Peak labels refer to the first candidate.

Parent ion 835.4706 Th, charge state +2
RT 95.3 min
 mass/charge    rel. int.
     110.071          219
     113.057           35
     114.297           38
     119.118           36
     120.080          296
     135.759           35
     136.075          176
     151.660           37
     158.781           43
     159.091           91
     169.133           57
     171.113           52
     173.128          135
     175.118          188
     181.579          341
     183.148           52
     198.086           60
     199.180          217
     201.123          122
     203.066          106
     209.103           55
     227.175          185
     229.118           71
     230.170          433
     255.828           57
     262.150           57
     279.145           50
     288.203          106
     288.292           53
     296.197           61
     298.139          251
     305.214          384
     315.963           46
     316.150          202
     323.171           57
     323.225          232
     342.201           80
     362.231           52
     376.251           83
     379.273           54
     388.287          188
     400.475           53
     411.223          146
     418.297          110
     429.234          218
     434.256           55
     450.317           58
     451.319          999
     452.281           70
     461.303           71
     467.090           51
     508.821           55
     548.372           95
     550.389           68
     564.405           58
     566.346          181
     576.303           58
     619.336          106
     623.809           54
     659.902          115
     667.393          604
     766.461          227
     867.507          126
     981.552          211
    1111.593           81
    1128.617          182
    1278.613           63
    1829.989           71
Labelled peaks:
451.319  y1
566.346  y2
667.393  y3
766.461  y4
867.507  y5
981.552  y6
1128.617  y7
227.175  b2
342.201  b3
429.234  b4
1111.593  y7-17
411.223  b4-18
199.180  a2
173.128  int. SL-28
201.123  int. SL
203.066  int. DS
229.118  int. ID
298.139  int. IDS-18
316.150  int. IDS
120.080  Imm-F
305.214  cleaved tag
Sequences that fit:
* IIDSLFNTVTDK[+304.2071], 0.99
Modifications: a TMTpro tag on K12 | Chemical formula: C69[13C]7H125N15[15N]2O24 | Mass error: +0.5 ppm | Cleavages seen: 10 of 11 | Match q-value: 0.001 | Protein's organism: Mus musculus

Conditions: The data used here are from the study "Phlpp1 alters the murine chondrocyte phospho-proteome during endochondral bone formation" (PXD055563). Organism: Mus musculus. Conditions of this sample: material: chondrocytes; extract: total protein (unenriched); fraction: 12. Protease for the digest: trypsin. Run on Orbitrap Fusion Lumos.